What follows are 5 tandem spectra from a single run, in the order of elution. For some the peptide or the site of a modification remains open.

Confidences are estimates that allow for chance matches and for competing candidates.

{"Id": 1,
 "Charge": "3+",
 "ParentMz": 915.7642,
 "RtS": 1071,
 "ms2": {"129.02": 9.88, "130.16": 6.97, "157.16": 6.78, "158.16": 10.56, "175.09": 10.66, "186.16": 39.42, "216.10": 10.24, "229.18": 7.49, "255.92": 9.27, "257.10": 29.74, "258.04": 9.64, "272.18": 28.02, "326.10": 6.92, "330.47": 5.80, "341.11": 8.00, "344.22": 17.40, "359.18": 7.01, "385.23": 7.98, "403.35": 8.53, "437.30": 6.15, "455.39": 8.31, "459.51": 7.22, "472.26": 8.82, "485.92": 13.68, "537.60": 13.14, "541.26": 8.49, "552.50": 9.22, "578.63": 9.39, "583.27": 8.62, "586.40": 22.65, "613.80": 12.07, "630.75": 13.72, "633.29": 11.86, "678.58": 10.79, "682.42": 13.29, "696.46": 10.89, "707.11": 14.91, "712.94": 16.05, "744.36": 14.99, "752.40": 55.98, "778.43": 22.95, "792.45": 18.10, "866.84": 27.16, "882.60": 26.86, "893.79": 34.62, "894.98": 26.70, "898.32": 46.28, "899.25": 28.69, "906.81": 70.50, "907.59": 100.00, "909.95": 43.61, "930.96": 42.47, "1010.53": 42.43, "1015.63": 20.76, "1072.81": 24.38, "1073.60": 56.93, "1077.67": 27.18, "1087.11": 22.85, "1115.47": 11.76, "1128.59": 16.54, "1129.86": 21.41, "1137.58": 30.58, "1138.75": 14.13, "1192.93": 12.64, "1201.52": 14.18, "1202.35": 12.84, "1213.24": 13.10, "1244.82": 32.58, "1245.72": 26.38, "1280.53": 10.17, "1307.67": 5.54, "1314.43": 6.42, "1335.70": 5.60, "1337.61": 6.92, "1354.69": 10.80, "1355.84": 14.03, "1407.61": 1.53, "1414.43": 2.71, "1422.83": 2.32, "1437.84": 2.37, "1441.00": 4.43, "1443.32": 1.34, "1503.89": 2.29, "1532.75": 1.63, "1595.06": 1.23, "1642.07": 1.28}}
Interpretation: NAASQQDAVTEGAM[Oxidation]PAATGKDQ[Deamidated]PPSTGK
Est. probability: 65%
Peak assignments:
m/z 158.16: a2
m/z 186.16: b2
m/z 229.18: a3
m/z 257.10: b3
m/z 326.10: b4-H2O
m/z 344.22: b4
m/z 472.26: b5
m/z 583.27: b6-NH3
m/z 586.40: y6
m/z 678.58: y14++
m/z 744.36: b15++
m/z 778.43: y16-H2O++
m/z 909.95: p-H2O+++
m/z 930.96: y19++
m/z 1015.63: y10
m/z 1073.60: y22++
m/z 1115.47: b11
m/z 1137.58: y23++
m/z 1201.52: y24++
m/z 1244.82: y25++
m/z 1280.53: y26++
m/z 1337.61: y14-H2O
m/z 1355.84: y14

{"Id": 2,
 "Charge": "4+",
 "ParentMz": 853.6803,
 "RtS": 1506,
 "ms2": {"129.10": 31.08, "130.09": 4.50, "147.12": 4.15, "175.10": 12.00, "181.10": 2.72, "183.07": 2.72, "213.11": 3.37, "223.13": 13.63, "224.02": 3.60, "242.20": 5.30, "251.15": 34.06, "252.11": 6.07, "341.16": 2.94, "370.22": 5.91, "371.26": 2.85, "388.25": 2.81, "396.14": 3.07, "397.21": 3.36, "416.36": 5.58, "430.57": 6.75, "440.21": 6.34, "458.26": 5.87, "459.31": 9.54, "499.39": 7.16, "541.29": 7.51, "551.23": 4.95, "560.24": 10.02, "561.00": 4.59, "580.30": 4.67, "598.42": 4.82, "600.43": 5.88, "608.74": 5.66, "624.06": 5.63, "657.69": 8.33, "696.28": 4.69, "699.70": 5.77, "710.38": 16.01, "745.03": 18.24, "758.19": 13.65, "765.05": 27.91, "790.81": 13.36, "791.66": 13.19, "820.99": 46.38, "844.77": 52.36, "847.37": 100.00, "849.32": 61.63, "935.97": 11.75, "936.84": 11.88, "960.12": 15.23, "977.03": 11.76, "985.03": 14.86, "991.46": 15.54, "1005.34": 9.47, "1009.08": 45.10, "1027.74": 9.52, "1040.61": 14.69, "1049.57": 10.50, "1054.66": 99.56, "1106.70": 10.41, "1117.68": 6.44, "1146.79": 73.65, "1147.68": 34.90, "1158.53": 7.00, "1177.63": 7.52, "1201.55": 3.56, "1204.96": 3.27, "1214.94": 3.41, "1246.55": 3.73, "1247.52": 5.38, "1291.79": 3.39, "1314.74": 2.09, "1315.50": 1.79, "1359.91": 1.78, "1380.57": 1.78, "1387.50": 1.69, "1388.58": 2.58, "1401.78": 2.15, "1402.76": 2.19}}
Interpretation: HLHAFANSLKPDQASPSAHSHATSPLEEFKR isolated at M+1
Est. probability: 98%
Peak assignments:
m/z 175.10: y1
m/z 223.13: a2
m/z 251.15: b2
m/z 370.22: b3-H2O
m/z 388.25: b3
m/z 459.31: b4
m/z 560.24: b10++ or y15-H2O+++
m/z 765.05: y21+++
m/z 935.97: y26+++
m/z 936.84: b18++
m/z 985.03: y27+++
m/z 991.46: b9
m/z 1005.34: b19++ or y8
m/z 1040.61: y19++
m/z 1054.66: y29+++
m/z 1106.70: y9
m/z 1117.68: b21++
m/z 1146.79: y21++
m/z 1177.63: y10
m/z 1201.55: y22-H2O++
m/z 1401.78: y12
m/z 1402.76: y12 isotope

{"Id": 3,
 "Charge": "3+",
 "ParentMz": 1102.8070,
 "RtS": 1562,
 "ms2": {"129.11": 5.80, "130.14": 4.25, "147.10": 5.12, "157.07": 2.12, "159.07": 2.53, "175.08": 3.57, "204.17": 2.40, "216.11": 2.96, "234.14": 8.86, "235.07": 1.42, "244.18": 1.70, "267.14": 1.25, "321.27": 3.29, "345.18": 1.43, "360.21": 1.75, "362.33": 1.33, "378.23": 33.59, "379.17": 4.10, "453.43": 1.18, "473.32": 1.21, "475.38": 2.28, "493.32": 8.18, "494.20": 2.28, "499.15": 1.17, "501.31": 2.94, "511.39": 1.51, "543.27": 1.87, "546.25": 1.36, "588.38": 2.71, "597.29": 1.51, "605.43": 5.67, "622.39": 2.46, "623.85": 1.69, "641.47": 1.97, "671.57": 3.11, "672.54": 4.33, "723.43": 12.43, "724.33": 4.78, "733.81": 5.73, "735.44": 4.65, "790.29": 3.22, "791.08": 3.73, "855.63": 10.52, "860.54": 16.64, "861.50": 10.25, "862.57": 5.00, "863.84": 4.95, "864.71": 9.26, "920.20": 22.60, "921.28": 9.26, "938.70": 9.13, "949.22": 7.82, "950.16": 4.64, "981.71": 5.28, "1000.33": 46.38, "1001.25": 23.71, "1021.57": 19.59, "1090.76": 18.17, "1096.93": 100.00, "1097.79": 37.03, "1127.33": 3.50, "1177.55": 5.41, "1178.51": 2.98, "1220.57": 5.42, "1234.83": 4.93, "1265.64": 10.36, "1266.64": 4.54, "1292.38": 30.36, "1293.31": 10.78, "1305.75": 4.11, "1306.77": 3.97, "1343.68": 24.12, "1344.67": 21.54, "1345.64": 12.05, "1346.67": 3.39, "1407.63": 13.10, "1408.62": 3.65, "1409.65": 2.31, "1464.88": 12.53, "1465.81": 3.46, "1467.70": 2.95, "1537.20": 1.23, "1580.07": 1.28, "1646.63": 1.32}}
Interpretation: RSTGVSFWTQDSDEN[Deamidated]EQERQSDTEDGSSK
Est. probability: 50%
Not ruled out: RSTGVSFWTQDSDENEQERQSDTEDGSSK isolated at M+1 - 30%; RSTGVSFWTQDSDENEQ[Deamidated]ERQSDTEDGSSK - 10%
Peak assignments, taking the likeliest candidate:
m/z 147.10: y1
m/z 159.07: imm(W)
m/z 234.14: y2
m/z 244.18: b2
m/z 321.27: y3
m/z 345.18: b3
m/z 378.23: y4
m/z 379.17: y4 isotope
m/z 475.38: y5-H2O
m/z 493.32: y5
m/z 494.20: y5 isotope
m/z 501.31: b5
m/z 588.38: b6
m/z 622.39: y6
m/z 723.43: y7
m/z 724.33: y7 isotope
m/z 733.81: y13++
m/z 735.44: b7
m/z 1021.57: y18++
m/z 1096.93: p-H2O+++
m/z 1265.64: b11
m/z 1266.64: b11 isotope
m/z 1292.38: b22++
m/z 1407.63: b24++
m/z 1464.88: b25++
m/z 1467.70: b13

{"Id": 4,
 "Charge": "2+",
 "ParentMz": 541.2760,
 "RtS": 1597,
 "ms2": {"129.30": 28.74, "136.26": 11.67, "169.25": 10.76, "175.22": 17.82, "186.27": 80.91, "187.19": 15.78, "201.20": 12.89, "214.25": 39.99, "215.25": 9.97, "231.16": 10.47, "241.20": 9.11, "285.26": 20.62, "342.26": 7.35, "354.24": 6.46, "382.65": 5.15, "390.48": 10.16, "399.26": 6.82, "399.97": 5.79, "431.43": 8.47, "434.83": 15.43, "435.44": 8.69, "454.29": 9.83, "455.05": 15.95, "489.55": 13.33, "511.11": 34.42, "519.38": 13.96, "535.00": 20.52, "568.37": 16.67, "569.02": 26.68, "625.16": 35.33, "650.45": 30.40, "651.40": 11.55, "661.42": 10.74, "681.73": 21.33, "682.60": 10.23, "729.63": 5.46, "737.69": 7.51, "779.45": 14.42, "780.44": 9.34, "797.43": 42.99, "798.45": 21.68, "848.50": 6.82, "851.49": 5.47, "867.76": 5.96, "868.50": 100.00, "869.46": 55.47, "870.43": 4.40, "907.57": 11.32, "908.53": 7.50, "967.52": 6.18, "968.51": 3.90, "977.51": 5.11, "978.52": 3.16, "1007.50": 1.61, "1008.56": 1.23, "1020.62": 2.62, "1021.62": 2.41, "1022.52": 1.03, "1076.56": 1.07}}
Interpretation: NVAFMESKR
Est. probability: 99%
Peak assignments:
m/z 175.22: y1
m/z 186.27: a2
m/z 214.25: b2
m/z 285.26: b3
m/z 390.48: y3 or y6-H2O++
m/z 399.26: y6++
m/z 434.83: y7++
m/z 454.29: b8++
m/z 519.38: y4
m/z 650.45: y5
m/z 651.40: y5 isotope
m/z 779.45: b7
m/z 797.43: y6
m/z 798.45: y6 isotope
m/z 851.49: y7-NH3
m/z 868.50: y7
m/z 869.46: y7 isotope
m/z 907.57: b8
m/z 908.53: b8 isotope
m/z 967.52: y8
m/z 968.51: y8 isotope

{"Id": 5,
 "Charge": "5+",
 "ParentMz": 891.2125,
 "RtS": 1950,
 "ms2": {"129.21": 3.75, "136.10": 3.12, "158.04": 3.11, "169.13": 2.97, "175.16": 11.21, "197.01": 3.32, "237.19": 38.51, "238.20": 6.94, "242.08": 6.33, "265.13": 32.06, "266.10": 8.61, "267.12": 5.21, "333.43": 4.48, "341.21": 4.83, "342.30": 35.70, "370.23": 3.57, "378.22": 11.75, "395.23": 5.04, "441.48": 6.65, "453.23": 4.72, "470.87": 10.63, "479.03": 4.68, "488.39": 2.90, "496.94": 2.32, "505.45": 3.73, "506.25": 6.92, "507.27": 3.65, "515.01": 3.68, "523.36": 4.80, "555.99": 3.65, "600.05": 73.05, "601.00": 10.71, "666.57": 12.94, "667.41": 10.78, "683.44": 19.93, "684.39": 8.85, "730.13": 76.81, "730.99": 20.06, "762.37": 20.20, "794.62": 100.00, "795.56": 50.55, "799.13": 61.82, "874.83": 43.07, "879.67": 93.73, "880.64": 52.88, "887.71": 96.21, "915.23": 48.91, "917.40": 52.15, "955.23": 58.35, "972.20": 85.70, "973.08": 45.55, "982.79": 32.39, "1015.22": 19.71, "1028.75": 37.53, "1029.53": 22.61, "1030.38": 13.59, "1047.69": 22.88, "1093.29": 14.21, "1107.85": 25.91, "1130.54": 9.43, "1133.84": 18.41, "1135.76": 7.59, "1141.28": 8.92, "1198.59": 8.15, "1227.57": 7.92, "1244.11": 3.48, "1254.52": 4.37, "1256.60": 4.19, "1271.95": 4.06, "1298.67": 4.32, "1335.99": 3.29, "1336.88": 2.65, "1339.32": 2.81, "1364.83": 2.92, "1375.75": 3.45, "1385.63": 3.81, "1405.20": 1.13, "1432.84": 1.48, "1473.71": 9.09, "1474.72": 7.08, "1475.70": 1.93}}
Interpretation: TYLQQ[Deamidated]HEETPASHEKEGYHQLNAGIEGCCSGIQEPPRASR
Est. probability: 40%
Not ruled out: TYLQ[Deamidated]QHEETPASHEKEGYHQLNAGIEGCCSGIQEPPRASR - 40%
The doubt is over which residue is modified.
Peak assignments, taking the likeliest candidate:
m/z 136.10: imm(Y)
m/z 175.16: y1
m/z 237.19: a2
m/z 265.13: b2
m/z 342.30: y6++
m/z 378.22: b3
m/z 470.87: y8++
m/z 488.39: b4-H2O
m/z 506.25: b4
m/z 555.99: y10++
m/z 683.44: y6
m/z 684.39: y6 isotope
m/z 762.37: b13++
m/z 799.13: b20+++
m/z 874.83: b22+++
m/z 887.71: p-H2O^5
m/z 917.40: b24+++
m/z 955.23: b25+++ or b16++
m/z 1107.85: y31+++
m/z 1133.84: b31+++ or b19++
m/z 1254.52: b21++
m/z 1375.75: b24++
m/z 1385.63: y13-H2O

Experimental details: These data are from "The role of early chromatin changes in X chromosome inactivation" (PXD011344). Origin (species): Mus musculus. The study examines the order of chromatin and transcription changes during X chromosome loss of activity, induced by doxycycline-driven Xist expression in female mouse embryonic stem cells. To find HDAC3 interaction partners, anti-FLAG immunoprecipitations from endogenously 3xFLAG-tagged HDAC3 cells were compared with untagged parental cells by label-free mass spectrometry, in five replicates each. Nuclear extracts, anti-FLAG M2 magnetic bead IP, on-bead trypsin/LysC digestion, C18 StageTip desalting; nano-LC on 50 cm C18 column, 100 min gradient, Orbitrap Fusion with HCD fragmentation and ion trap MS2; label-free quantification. The protease here was trypsin. The instrument in this experiment was Orbitrap Fusion; ions were fragmented by HCD. The fragment scans are low resolution (about ±0.5 m/z).